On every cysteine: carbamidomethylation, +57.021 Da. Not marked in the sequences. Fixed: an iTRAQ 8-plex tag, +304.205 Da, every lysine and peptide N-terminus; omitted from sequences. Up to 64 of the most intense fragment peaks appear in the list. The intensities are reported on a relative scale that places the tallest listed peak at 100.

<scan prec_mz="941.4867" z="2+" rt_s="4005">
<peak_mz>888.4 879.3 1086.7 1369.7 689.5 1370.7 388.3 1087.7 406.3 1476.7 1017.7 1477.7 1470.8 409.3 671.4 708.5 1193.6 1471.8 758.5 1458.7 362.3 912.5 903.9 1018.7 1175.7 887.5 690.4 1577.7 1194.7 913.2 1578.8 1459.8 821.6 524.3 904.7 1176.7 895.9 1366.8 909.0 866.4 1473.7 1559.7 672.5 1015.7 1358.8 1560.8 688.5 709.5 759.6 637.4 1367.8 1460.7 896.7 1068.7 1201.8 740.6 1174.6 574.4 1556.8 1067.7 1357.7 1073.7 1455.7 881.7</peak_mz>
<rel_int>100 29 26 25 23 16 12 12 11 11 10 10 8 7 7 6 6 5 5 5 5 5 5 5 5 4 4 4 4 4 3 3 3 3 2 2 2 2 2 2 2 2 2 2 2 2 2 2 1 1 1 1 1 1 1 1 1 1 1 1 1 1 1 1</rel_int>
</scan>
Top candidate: TPADCP(ox)VIAIDSFR 0.75 / another sequence or form 0.25
Neutral mass: 1880.959 Da
Fragment ions:
* 406.3 = b1
* 409.3 = y3
* 524.3 = y4
* 574.4 = b3
* 637.4 = y5
* 671.4 = b4-18
* 672.5 = b4-18 M+1
* 689.5 = b4
* 708.5 = y6
* 709.5 = y6 M+1
* 1015.7 = y9-18
* 1174.6 = b8
* 1175.7 = y10-18
* 1193.6 = y10
* 1194.7 = y10 M+1
* 1358.8 = b10
* 1458.7 = y13-18
* 1476.7 = y13
* 1477.7 = y13 M+1

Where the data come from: The sample analysed here came from Rattus rattus. Sample details: material: INS-1E insulinoma cells; strain: INS-1E. The protease used was trypsin. Fragmentation: CID; instrument: LTQ Orbitrap Velos. Low-resolution MS/MS; allow 0.5 m/z on fragment masses.